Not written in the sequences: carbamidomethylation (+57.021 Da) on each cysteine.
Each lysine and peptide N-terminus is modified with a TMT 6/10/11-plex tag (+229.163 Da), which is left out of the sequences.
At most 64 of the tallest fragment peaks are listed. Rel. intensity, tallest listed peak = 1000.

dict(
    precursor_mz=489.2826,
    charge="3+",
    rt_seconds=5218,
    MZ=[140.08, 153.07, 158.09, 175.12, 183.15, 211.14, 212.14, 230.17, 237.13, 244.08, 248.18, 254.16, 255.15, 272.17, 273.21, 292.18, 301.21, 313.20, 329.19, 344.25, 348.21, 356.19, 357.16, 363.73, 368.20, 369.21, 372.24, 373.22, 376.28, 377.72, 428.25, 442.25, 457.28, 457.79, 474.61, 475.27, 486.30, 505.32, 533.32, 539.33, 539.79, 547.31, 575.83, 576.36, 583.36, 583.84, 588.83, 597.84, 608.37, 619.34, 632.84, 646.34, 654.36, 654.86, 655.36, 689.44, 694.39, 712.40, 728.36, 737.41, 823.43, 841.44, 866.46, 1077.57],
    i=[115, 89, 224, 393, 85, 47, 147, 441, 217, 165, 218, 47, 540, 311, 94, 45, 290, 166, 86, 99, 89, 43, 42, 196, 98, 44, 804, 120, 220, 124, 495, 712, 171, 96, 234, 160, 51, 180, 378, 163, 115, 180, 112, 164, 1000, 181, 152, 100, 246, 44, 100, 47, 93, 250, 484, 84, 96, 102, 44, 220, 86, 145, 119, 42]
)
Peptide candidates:
1) AAPREEPLTPR | 99%
Elemental formula: C61[13C]4H109N18[15N]O19; Bond coverage: 9 of 10; Source protein: Phosphatidylinositol 3,4,5-trisphosphate 5-phosphatase 2 (INPPL1, O15357); Location: 950-960; Observed mass: 1464.826 Da
Marked peaks:
| m/z | ion |
|---|---|
| 583.36 | y5 |
| 372.24 | b2 |
| 442.25 | b6++ |
| 255.15 | y2-NH3 |
| 230.17 | tag ion |
| 175.12 | y1 |
| 272.17 | y2 |
| 301.21 | b1 |
| 608.37 | b4-NH3 |
| 158.09 | y1-NH3 |
| 737.41 | b5-NH3 |
| 547.31 | b8++ |
| 313.20 | b4++ |
| 588.83 | b9-H2O++ |
| 841.44 | y7 |
| 377.72 | b5++ |
| 373.22 | y3 |
| 866.46 | b6-NH3 |
| 712.40 | y6 |
| 597.84 | b9++ |
| 344.25 | a2 |
| 694.39 | y6-H2O |
| 273.21 | a1 |
| 823.43 | y7-H2O |
| 183.15 | int PL-CO |
| 486.30 | y4 |
| 254.16 | y2-H2O |
| 211.14 | int PL |
| 292.18 | y5++ |
| 369.21 | b5-NH3++ |
| 356.19 | y3-NH3 |
| 1077.57 | y9-NH3 |

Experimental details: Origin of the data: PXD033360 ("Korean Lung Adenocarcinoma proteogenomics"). The sample originates from Homo sapiens. Conditions of this sample: material: lung tissue; clinical group: never-smoker lung adenocarcinoma without EGFR or ALK alteration; extract: tryptic peptides, high-pH reversed-phase fraction, global proteome; fraction: 20. Proteins were subjected to digestion with trypsin. Precursors were fragmented using HCD; instrument: Q Exactive.